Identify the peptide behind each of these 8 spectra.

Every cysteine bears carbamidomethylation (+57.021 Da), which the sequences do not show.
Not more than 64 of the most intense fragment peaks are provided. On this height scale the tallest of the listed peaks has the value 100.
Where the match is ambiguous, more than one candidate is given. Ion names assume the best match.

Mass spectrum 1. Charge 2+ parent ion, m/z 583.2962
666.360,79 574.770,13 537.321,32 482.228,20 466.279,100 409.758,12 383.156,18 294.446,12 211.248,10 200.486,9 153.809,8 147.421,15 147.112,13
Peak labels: {"466.279": "y_4+", "537.321": "y_5+ +A", "666.360": "y_6+ +E", "383.156": "b_4-H2O+", "482.228": "b_5-H2O+"}
Candidates, best first:
  (pyro)-QTTSVEAPPPR	very likely, 90%
Mods: cyclisation to pyroglutamate on the N-terminus; Chemical formula: C50H80N14O18; Protein match: MARVEL domain-containing protein 1-like (LOC113501477, A0A7E5WCR7)

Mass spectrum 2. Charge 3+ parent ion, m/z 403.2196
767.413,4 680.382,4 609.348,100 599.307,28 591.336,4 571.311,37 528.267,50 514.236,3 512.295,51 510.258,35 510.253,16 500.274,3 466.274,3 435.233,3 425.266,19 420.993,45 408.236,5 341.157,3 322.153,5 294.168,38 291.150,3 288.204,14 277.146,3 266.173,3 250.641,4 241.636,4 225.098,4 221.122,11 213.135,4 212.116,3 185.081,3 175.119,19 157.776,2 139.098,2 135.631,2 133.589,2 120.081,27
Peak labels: {"175.119": "y_1+ +R", "288.204": "y_2+ +I", "425.266": "y_3+ +H", "213.135": "y_3++", "512.295": "y_4+ +S", "609.348": "y_5+ +P", "680.382": "y_6+ +A", "767.413": "y_7+ +S", "294.168": "b_2+ +RH", "221.122": "b_3++ +F", "528.267": "b_4+ +S", "599.307": "b_5+ +A", "408.236": "y_3-NH3+", "591.336": "y_5-H2O+", "212.116": "b_3-H2O++", "510.258": "b_4-H2O+", "291.150": "b_5-H2O++", "266.173": "a_2+", "500.274": "a_4+", "571.311": "a_5+", "225.098": "int SH", "322.153": "int PSH", "435.233": "int PSHI", "120.081": "immonium F"}
Candidates, best first:
  RHFSAPSHIR	near certain, 99%
Mods: none; Chemical formula: C53H82N20O13

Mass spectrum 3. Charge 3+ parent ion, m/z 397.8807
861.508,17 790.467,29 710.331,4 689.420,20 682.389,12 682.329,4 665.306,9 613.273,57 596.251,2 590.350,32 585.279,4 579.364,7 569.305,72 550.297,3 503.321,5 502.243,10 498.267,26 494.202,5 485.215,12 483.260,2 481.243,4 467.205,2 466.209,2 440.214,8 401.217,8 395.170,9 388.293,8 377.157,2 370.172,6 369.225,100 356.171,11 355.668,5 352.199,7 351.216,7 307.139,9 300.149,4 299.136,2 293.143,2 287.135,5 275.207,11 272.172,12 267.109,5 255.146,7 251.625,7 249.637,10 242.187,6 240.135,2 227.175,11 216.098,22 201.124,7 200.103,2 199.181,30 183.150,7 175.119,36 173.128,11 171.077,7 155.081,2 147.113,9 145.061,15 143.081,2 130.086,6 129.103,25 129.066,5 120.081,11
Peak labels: {"175.119": "y_1+ +R", "272.172": "y_2+ +P", "369.225": "y_3+ +P", "579.364": "y_5+ +PL", "356.171": "b_3+ +FAH", "485.215": "b_4+ +E", "613.273": "b_5+ +Q", "307.139": "b_5++", "710.331": "b_6+ +P", "355.668": "b_6++", "255.146": "y_2-NH3+", "351.216": "y_3-H2O+", "352.199": "y_3-NH3+", "467.205": "b_4-H2O+", "596.251": "b_5-NH3+", "585.279": "a_5+", "682.329": "a_6+", "377.157": "int HEQ-H2O", "395.170": "int HEQ", "466.209": "int AHEQ", "120.081": "immonium F"}
Candidates, best first:
  FAHEQPLPPR	near certain, 99%
Mods: none; Chemical formula: C55H82N16O14; Protein match: Fatty acid synthase (LOC113498344, A0A7E5W0P0)

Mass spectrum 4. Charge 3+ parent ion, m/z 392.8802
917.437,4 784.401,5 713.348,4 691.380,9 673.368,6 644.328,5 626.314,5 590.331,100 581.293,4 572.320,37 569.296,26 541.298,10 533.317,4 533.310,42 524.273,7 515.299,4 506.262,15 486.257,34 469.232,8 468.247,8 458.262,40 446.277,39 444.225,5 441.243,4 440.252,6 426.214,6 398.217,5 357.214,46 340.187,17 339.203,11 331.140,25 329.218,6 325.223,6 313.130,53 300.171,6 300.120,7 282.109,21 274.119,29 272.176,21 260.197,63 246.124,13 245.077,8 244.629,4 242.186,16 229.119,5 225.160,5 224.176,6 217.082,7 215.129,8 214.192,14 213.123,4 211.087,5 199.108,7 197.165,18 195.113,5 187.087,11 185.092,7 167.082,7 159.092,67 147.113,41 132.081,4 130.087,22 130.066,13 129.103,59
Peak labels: {"147.113": "y_1+ +K", "260.197": "y_2+ +L", "446.277": "y_3+ +W", "533.310": "y_4+ +S", "590.331": "y_5+ +G", "691.380": "y_6+ +T", "242.186": "b_2+ +KI", "357.214": "b_3+ +D", "486.257": "b_4+ +E", "644.328": "b_6+ +TG", "917.437": "b_8+ +SW", "129.103": "y_1-H2O+", "130.087": "y_1-NH3+", "215.129": "y_3-NH3++", "515.299": "y_4-H2O+", "572.320": "y_5-H2O+", "673.368": "y_6-H2O+", "224.176": "b_2-H2O+", "225.160": "b_2-NH3+", "339.203": "b_3-H2O+", "340.187": "b_3-NH3+", "468.247": "b_4-H2O+", "469.232": "b_4-NH3+", "569.296": "b_5-H2O+", "626.314": "b_6-H2O+", "713.348": "b_7-H2O+", "214.192": "a_2+", "329.218": "a_3+", "458.262": "a_4+", "217.082": "int DE-CO", "229.119": "int ID", "245.077": "int DE", "246.124": "int SW-CO", "272.176": "int WL-CO", "274.119": "int SW", "300.171": "int WL", "313.130": "int GSW-H2O", "331.140": "int GSW", "444.225": "int GSWL", "159.092": "immonium W"}
Candidates, best first:
  KIDETGSWLK	near certain, 99%
Mods: none; Chemical formula: C53H85N13O17

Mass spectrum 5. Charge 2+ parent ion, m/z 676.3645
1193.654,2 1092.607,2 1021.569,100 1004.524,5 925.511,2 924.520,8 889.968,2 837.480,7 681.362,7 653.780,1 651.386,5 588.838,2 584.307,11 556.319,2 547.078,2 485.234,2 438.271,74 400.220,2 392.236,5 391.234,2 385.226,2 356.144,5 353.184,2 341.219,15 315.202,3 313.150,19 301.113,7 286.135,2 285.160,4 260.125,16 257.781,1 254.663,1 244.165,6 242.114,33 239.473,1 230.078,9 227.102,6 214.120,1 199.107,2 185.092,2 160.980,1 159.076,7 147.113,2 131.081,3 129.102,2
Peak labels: {"147.113": "y_1+ +K", "244.165": "y_2+ +P", "341.219": "y_3+ +P", "438.271": "y_4+ +P", "651.386": "y_6+ +NV", "837.480": "y_8+ +SV", "924.520": "y_9+ +S", "1021.569": "y_10+ +P", "1092.607": "y_11+ +A", "1193.654": "y_12+ +T", "159.076": "b_2+ +SA", "260.125": "b_3+ +T", "129.102": "y_1-H2O+", "242.114": "b_3-H2O+", "313.150": "b_4-H2O+", "131.081": "a_2+", "185.092": "int PS", "214.120": "int VN", "391.234": "int VPPP", "400.220": "int SVNV", "485.234": "int PSSVN", "584.307": "int PSSVNV"}
Candidates, best first:
  SATAPSSVNVPPPK	near certain, 99%
Mods: none; Chemical formula: C59H98N16O20; Protein match: Protein claret segregational-like (LOC113506225, A0A7E5WVL1)

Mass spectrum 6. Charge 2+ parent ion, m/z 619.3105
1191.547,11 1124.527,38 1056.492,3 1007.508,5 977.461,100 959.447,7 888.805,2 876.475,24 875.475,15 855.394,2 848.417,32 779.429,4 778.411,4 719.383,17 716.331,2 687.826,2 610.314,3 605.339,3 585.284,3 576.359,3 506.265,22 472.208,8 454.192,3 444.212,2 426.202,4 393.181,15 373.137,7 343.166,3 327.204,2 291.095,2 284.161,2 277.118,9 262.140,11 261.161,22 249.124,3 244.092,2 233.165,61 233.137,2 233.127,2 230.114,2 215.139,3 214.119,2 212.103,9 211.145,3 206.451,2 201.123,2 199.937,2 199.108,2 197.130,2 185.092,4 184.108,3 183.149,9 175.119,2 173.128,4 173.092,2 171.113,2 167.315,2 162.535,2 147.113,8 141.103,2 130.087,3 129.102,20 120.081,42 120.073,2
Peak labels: {"147.113": "y_1+ +K", "262.140": "y_2+ +D", "393.181": "y_3+ +M", "506.265": "y_4+ +L", "605.339": "y_5+ +V", "719.383": "y_6+ +N", "848.417": "y_7+ +E", "977.461": "y_8+ +E", "1124.527": "y_9+ +F", "261.161": "b_2+ +LF", "129.102": "y_1-H2O+", "130.087": "y_1-NH3+", "959.447": "b_8-NH3+", "233.165": "a_2+", "610.314": "precursor-H2O++", "214.119": "int NV", "244.092": "int EN", "249.124": "int FE-CO", "277.118": "int FE", "327.204": "int NVL", "373.137": "int EEN", "472.208": "int EENV", "120.081": "immonium F"}
Candidates, best first:
  LFEENVLMDK	near certain, 99%
Mods: none; Chemical formula: C55H88N12O18S

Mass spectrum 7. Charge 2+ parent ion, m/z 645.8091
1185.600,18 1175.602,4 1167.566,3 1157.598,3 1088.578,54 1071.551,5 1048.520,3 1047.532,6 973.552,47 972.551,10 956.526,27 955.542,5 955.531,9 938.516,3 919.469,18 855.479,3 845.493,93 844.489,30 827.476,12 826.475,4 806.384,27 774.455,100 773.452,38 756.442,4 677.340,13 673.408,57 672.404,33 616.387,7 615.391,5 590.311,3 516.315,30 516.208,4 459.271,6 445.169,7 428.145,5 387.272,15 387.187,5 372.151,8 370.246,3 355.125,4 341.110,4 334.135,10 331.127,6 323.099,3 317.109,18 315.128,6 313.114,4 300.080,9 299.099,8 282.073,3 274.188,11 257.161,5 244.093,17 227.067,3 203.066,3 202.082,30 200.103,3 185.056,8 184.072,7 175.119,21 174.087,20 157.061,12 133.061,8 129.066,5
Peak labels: {"175.119": "y_1+ +R", "459.271": "y_5+", "590.311": "y_6+ +M", "677.340": "y_7+ +S", "806.384": "y_8+ +E", "919.469": "y_9+ +I", "1047.532": "y_10+ +Q", "1175.602": "y_11+ +Q", "244.093": "b_2+ +DQ", "372.151": "b_3+ +Q", "227.067": "b_2-NH3+", "355.125": "b_3-NH3+"}
Candidates, best first:
  DQQIESMGGVAR	very likely, 85%
Mods: none; Chemical formula: C51H87N17O20S; Protein match: E3 ubiquitin protein ligase (LOC113491748, A0A7E5V8V6)

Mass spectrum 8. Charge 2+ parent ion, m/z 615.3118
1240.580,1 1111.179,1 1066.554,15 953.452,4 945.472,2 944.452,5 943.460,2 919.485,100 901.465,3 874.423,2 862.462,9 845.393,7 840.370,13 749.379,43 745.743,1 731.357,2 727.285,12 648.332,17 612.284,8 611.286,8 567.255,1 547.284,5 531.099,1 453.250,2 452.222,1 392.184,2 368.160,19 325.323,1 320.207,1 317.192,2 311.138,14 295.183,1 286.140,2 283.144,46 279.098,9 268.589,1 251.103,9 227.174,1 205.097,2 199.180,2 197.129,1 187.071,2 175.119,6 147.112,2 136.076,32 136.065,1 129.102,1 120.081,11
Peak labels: {"175.119": "y_1+ +R", "317.192": "y_3+ +AA", "547.284": "y_5+ +TE", "648.332": "y_6+ +T", "749.379": "y_7+ +T", "862.462": "y_8+ +L", "919.485": "y_9+ +G", "1066.554": "y_10+ +F", "311.138": "b_2+ +YF", "368.160": "b_3+ +G", "283.144": "a_2+", "205.097": "int FG", "120.081": "immonium F", "136.076": "immonium Y"}
Candidates, best first:
  YFGLTTTEAAR	near certain, 99%
Mods: none; Chemical formula: C55H84N14O18; Protein match: Nesprin-1-like isoform X1 (LOC113497210, A0A7E5VVT2)

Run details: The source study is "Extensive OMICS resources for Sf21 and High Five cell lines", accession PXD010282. The study covers Spodoptera frugiperda and Trichoplusia ni. The peptides result from digestion with trypsin. These are deconvoluted peaks, so an ion of higher charge, the precursor included, can appear at its 1+ m/z.